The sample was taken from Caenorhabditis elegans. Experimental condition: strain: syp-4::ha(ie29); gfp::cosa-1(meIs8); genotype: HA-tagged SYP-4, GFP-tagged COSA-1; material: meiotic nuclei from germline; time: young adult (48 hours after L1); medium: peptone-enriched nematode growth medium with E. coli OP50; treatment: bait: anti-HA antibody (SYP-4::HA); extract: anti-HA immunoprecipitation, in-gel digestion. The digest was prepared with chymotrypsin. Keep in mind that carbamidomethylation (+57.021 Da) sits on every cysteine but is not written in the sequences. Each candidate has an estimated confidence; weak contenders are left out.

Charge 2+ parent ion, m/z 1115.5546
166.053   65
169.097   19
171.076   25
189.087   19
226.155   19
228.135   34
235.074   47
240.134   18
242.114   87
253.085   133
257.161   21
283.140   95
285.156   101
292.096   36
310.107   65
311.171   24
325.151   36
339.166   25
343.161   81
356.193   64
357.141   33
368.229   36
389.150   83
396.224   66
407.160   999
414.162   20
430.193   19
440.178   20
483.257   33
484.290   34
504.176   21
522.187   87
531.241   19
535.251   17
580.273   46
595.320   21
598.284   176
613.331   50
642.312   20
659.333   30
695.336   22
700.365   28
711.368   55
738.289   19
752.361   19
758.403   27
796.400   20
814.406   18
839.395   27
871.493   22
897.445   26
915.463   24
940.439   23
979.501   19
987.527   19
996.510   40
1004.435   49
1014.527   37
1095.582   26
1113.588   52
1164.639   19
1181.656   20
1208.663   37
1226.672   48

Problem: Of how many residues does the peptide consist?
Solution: Number of residues: 22.

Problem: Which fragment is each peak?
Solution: 166.053 = y1; 253.085 = y2; 310.107 = y3; 407.160 = y4; 522.187 = y5; 1004.435 = y10; 285.156 = b3; 356.193 = b4; 484.290 = b5; 613.331 = b6; 700.365 = b7; 814.406 = b8; 1014.527 = b10; 1113.588 = b11; 1226.672 = b12; 189.087 = y2-64; 235.074 = y2-18; 292.096 = y3-18; 343.161 = y4-64; 389.150 = y4-18; 504.176 = y5-18; 940.439 = y10-64; 339.166 = b4-17; 595.320 = b6-18; 796.400 = b8-18; 897.445 = b9-18; 996.510 = b10-18; 1095.582 = b11-18; 1208.663 = b12-18; 257.161 = a3; 169.097 = internal-PA; 228.135 = internal-NL; 242.114 = internal-PGS; 283.140 = internal-PAN; 357.141 = internal-SDPG; 396.224 = internal-LPAN; 430.193 = internal-NLSD; 483.257 = internal-PANLS; 598.284 = internal-PANLSD

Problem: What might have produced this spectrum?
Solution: GNLAKESNTVVLPANLSDPGSM(+15.99) (almost certain, 99%)

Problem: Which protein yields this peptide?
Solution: Stomatin-like protein stl-1 (stl-1, H2FLJ1), residues 287 to 308.

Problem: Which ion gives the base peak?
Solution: Peak m/z 407.160 -> y4: the last 4 residues (PGSM), charge 1+.

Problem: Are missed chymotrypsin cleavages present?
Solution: Yes: after L3 and L16 (2 in all).